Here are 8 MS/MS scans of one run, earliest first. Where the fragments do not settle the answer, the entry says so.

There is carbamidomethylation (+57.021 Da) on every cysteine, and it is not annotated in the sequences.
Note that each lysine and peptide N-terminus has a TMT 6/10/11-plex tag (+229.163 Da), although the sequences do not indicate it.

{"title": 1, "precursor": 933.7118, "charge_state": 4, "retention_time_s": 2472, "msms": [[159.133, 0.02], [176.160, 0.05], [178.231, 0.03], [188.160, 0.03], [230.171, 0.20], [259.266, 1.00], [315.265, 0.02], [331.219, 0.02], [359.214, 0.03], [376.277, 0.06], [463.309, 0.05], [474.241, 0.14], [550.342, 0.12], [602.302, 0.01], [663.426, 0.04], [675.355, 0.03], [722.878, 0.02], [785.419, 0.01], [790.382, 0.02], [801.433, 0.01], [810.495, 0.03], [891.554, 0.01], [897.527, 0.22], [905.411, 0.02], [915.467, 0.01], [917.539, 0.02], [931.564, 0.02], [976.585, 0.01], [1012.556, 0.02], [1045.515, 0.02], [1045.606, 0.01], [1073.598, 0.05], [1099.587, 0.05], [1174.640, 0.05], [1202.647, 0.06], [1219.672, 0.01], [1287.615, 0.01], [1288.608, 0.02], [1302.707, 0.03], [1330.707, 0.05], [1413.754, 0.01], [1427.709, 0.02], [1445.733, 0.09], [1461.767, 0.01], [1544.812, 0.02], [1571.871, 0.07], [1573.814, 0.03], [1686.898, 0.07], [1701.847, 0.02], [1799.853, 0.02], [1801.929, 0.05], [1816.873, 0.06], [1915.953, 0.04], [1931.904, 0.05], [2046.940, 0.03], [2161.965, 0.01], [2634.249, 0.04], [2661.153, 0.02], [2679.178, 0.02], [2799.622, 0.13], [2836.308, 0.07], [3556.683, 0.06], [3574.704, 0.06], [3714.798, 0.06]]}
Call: EDQKNEQNQEDN[Deamidated]NDKDSN[Deamidated]SFISSK (tentative); EDQKNEQNQEDNN[Deamidated]DKDSN[Deamidated]SFISSK (tentative); EDQKNEQN[Deamidated]QEDNNDKDSN[Deamidated]SFISSK (speculative)
The peaks do not settle the modification site.
Protein: Spore coat protein B (cotB, P07789) | Observed mass: 3730.818 Da
Marked peaks (first sequence): 897.527 y6+; 230.171 tag ion; 474.241 b2+; 550.342 y3+; 1571.871 y10+; 1686.898 y11+; 1816.873 b11+; 376.277 y1+; 1202.647 b6+; 1931.904 b12+; 1073.598 b5+; 1099.587 y8+; 463.309 y2+; 1330.707 b7+; 663.426 y4+; 359.214 b1+; 675.355 internal DKDS; 1302.707 a7+; 810.495 y5+; 1012.556 y7+; 331.219 a1+; 1701.847 b10+; 722.878 b8++; 1799.853 b11-NH3+; 1427.709 b8-NH3+; 602.302 b3+; 1045.606 a5+

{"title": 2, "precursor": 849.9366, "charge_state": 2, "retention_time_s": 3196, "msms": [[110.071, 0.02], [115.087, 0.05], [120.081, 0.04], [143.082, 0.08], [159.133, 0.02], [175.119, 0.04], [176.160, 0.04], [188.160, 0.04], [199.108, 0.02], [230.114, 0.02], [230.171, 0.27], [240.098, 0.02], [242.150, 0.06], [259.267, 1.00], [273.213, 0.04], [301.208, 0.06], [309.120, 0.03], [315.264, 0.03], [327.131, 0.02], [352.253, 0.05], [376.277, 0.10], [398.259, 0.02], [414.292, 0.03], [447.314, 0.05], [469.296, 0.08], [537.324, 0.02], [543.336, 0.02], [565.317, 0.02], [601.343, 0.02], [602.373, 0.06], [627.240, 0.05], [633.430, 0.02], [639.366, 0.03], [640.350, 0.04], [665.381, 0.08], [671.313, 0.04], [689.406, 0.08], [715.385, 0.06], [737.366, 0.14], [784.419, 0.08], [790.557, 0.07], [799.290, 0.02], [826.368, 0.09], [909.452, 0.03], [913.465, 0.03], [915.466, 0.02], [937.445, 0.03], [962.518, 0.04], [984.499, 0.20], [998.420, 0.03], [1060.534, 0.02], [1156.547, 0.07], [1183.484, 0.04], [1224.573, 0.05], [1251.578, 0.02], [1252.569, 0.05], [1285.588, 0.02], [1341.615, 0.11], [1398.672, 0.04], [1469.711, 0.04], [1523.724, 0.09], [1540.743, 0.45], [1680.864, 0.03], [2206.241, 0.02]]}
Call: ALEGDAEWEAK plus a sodium ion in place of a proton (+21.982 Da), site not determined (good)
Protein: Elongation factor Tu (tuf, P33166) | Observed mass: 1697.859 Da
Marked peaks: 230.171 tag ion; 984.499 y6+; 376.277 y1+; 784.419 y4+; 1156.547 y8+; 715.385 b5+; 301.208 b1+; 1252.569 b9+; 1224.573 a9+; 447.314 y2+; 273.213 a1+; 1398.672 y10+; 913.465 y5+; 414.292 b2+; 1285.588 y9+; 915.466 b7+; 543.336 b3+

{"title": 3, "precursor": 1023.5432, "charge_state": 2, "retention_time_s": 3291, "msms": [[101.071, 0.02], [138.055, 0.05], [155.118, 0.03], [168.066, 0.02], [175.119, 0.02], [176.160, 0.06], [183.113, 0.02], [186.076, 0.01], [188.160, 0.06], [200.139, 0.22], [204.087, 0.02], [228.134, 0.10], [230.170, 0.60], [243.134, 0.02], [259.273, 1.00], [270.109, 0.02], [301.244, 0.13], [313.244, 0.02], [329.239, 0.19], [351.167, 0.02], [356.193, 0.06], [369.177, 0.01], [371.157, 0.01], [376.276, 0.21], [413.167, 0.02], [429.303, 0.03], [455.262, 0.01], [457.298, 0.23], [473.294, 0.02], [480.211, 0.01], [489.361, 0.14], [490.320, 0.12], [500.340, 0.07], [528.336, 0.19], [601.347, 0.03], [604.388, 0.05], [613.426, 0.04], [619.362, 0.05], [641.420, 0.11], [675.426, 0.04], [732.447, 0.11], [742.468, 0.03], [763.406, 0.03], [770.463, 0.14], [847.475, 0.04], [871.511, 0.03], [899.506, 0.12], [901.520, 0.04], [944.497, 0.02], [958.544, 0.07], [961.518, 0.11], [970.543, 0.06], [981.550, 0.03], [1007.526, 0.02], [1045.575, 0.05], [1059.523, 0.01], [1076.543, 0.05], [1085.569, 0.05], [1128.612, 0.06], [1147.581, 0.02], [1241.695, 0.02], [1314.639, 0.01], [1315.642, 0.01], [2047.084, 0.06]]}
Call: VQALEEAN[Deamidated]NDLENK (firm)
Error: +1.8 ppm | Matched intensity: 54% | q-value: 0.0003 | Protein: Keratin, type I cytoskeletal 9 (KRT9, P35527) | Observed mass: 2045.072 Da
Marked peaks: 230.170 tag ion; 457.298 b2+; 376.276 y1+; 329.239 b1+; 528.336 b3+; 770.463 b5+; 301.244 a1+; 899.506 b6+; 490.320 y2+; 961.518 y6+; 641.420 b4+; 732.447 y4+; 500.340 a3+; 970.543 b7+; 619.362 y3+; 1076.543 y7+; 1085.569 b8+; 847.475 y5+; 613.426 a4+; 601.347 y3-H2O+; 429.303 a2+; 742.468 a5+; 871.511 a6+; 101.071 Q immonium; 473.294 y2-NH3+; 1147.581 y8+; 944.497 y6-NH3+; 243.134 internal LE; 1315.642 b10+ isotope; 1314.639 b10+; 1059.523 y7-NH3+

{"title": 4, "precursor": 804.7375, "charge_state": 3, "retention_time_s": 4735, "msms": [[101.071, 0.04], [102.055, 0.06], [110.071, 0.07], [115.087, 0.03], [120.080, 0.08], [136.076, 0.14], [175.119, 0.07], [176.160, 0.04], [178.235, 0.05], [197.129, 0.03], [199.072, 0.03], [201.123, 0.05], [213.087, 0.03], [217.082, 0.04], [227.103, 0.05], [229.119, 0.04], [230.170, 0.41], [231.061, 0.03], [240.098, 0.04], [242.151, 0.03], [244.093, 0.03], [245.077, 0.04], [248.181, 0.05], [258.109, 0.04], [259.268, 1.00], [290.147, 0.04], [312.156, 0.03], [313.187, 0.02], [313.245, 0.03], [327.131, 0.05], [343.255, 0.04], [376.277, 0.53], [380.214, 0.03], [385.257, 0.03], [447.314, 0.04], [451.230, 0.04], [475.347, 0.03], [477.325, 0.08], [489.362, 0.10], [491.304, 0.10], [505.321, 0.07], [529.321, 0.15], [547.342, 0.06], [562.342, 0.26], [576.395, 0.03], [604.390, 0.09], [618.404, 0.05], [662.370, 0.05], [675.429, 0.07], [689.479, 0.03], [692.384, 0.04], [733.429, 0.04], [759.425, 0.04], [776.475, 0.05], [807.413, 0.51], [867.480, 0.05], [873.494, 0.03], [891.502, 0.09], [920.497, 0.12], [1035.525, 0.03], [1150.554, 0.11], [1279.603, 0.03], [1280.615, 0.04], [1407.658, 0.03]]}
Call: LADYDIN[Deamidated]DEQLDTIADK at M+1 (tentative); LADYDIN[Deamidated]DEQ[Deamidated]LDTIADK (speculative)
Either deamidation, or the instrument picked a heavier isotope.
Protein: Probable NADH-dependent butanol dehydrogenase 1 (yugJ, O05239) | Observed mass: 2411.191 Da (M+1 peak)
Marked peaks (first sequence): 376.277 y1+; 807.413 b5+; 230.170 tag ion; 562.342 y3+; 529.321 b3+; 136.076 Y immonium; 920.497 b6+; 1150.554 b8+; 491.304 y2+; 891.502 y6+; 675.429 y4+; 102.055 E immonium; 201.123 internal DI-CO; 776.475 y5+; 217.082 internal DT; 692.384 b4+; 229.119 internal DI; 240.098 internal EQ-H2O; 101.071 Q immonium; 343.255 b1+; 1280.615 b9+ isotope; 245.077 internal DE; 258.109 internal EQ; 873.494 y6-H2O+; 1035.525 b7+; 199.072 internal DT-H2O; 1407.658 b10+; 242.151 internal QL; 231.061 internal N[Deamidated]D; 1279.603 b9+

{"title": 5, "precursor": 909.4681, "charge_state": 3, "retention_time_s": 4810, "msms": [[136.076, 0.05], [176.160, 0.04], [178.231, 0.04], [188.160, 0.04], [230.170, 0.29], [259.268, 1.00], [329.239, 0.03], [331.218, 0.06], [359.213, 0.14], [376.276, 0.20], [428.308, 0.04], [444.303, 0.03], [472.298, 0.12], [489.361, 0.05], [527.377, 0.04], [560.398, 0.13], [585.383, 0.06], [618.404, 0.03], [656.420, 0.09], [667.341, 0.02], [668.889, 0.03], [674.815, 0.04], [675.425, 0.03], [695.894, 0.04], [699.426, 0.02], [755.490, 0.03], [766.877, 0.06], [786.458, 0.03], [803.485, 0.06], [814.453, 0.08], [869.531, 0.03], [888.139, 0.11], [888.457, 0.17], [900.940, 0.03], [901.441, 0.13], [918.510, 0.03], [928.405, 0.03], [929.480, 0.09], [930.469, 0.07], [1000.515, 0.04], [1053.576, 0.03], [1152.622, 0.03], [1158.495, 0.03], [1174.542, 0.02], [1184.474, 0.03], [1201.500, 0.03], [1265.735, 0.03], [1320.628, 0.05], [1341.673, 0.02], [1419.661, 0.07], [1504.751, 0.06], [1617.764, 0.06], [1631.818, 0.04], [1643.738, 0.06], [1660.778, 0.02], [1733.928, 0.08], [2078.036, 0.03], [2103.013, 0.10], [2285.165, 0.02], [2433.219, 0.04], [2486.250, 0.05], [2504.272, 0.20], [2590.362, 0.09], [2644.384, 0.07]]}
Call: ELLNDDAM[Oxidation]NEALVIDQDAIK plus a sodium ion in place of a proton (+21.982 Da), site not determined (good)
Protein: Spore germination protein GerD (gerD, P16450) | Observed mass: 2725.382 Da
Marked peaks: 230.170 tag ion; 376.276 y1+; 359.213 b1+; 560.398 y3+; 472.298 b2+; 888.139 parent-CH4SO+++; 2103.013 b17-CH4SO+; 929.480 b6+; 1733.928 y14-CH4SO+; 814.453 b5+; 803.485 y5+; 331.218 a1+; 585.383 b3+; 489.361 y2+; 1000.515 b7+; 1053.576 y7+; 786.458 y5-NH3+; 2078.036 y17-CH4SO+; 668.889 y10++; 444.303 a2+; 675.425 y4+; 1265.735 y9+; 699.426 b4+

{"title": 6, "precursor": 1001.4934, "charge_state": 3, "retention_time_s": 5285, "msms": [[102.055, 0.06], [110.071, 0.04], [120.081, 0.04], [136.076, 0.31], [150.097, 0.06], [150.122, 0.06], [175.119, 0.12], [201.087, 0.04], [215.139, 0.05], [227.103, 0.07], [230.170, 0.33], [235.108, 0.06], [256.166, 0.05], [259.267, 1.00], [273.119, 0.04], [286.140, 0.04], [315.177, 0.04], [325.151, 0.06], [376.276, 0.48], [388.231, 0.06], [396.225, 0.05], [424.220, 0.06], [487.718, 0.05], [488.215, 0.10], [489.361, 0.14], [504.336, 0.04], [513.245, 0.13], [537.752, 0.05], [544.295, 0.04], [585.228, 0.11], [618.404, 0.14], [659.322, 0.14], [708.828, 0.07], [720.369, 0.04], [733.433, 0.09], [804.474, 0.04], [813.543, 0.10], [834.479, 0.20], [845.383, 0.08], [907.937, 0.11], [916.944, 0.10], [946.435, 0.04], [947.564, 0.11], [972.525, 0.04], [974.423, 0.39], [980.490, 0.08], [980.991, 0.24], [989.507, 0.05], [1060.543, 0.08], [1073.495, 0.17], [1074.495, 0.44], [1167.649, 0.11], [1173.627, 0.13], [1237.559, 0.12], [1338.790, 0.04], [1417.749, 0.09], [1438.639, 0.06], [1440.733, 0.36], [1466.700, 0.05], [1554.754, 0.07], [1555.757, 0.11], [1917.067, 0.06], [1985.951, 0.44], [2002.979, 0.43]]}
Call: ANEN[Deamidated]GEEVYAELASQGYITDEIK (good)
Error: -7.5 ppm | Matched intensity: 33% | Protein: Putative NAD(P)H nitroreductase YodC (yodC, P81102) | Observed mass: 3001.458 Da
Marked peaks: 376.276 y1+; 974.423 b7+; 230.170 tag ion; 136.076 Y immonium; 834.479 y5+; 1073.495 b8+; 618.404 y3+; 489.361 y2+; 659.322 b4+; 947.564 y6+; 1167.649 y8+; 733.433 y4+; 845.383 b6+; 102.055 E immonium; 544.295 b3+; 273.119 internal SQG; 946.435 a7+

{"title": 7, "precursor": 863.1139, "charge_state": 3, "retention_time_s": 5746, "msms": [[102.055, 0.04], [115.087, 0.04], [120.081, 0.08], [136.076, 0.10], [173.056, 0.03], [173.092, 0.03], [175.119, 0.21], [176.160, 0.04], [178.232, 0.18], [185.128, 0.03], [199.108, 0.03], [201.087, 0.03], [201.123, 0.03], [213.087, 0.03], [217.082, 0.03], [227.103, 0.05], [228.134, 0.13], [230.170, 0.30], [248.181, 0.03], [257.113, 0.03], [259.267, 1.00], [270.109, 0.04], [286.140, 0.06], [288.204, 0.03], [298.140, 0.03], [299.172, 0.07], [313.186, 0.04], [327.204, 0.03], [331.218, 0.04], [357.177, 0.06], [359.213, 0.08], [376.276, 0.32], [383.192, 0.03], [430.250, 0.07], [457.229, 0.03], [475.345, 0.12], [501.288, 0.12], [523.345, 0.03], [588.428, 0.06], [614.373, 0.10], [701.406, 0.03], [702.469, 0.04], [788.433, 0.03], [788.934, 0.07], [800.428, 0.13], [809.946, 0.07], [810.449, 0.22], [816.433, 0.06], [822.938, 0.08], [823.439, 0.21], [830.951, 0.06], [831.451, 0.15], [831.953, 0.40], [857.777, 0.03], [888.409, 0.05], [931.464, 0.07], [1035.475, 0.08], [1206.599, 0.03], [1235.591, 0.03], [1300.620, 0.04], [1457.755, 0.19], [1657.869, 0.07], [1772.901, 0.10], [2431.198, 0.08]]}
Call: EAALSNNSIPEEVYDNLVK and an aluminium ion in place of three protons (+23.958 Da), position not fixed by the fragments (good)
Protein: Oligopeptidase PepF (pepF, O31605) | Observed mass: 2586.320 Da
Marked peaks: 376.276 y1+; 230.170 tag ion; 823.439 y5-H2O+; 475.345 y2+; 501.288 b3+; 136.076 Y immonium; 1772.901 y13+; 614.373 b4+; 359.213 b1+; 430.250 b2+; 588.428 y3+; 331.218 a1+; 102.055 E immonium; 702.469 y4+; 327.204 internal NLV; 701.406 b5+

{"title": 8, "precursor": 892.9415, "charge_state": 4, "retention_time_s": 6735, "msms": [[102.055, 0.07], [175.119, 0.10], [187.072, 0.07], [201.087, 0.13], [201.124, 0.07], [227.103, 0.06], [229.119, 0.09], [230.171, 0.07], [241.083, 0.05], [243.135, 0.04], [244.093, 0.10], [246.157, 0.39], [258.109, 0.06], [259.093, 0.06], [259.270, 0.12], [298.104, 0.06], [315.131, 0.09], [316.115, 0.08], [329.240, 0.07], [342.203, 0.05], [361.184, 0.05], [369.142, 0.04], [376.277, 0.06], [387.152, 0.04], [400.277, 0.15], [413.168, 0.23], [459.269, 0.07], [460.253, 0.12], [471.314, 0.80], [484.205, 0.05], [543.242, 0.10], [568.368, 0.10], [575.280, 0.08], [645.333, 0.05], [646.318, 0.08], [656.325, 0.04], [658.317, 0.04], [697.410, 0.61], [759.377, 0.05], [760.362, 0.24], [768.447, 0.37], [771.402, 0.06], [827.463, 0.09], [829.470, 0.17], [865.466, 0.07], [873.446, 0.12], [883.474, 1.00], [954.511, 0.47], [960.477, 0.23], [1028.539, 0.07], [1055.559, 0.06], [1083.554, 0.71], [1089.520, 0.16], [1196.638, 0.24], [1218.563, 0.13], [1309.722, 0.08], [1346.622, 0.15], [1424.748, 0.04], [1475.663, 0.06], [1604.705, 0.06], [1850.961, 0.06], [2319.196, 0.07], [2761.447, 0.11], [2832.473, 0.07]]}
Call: VAAPEADAELIDLDQAIEEGAEESLNADVN[Deamidated]AR (firm)
Error: +2.9 ppm | Matched intensity: 87% | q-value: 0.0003 | Protein: Surfactin synthase subunit 1 (srfAA, P27206) | Observed mass: 3567.737 Da
Marked peaks: 883.474 b7+; 471.314 b3+; 1083.554 b9+; 697.410 b5+; 954.511 b8+; 246.157 y2+; 768.447 b6+; 1196.638 b10+; 760.362 y7+; 413.168 internal PEAD; 960.477 y9+; 1089.520 y10+; 1346.622 y13+; 400.277 b2+; 201.087 internal EA; 1218.563 y11+; 460.253 y4+; 873.446 y8+; 568.368 b4+; 244.093 internal DQ; 175.119 y1+; 315.131 internal DQA; 229.119 internal ID; 646.318 y6+; 316.115 internal EAD; 1309.722 b11+; 575.280 y5+; 329.240 b1+; 102.055 E immonium; 201.124 internal SL; 187.072 internal AD; 865.466 b7-H2O+; 230.171 tag ion; 1475.663 y14+; 1604.705 y15+; 259.093 internal EE; 298.104 internal EAD-H2O; 1055.559 a9+; 258.109 internal ADA; 227.103 internal PE; 241.083 internal EE-H2O; 361.184 y3+; 484.205 internal PEADA; 342.203 internal LID; 243.135 internal EL; 1424.748 b12+; 387.152 internal EADA

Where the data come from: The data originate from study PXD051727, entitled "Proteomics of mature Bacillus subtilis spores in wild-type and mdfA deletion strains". Species of origin: Bacillus subtilis PY79. The sample: strain: PY79; material: mature spores; extract: high pH reversed-phase peptide fraction; fraction: 1. The proteins were cleaved with trypsin. The peptides were measured on Orbitrap Fusion.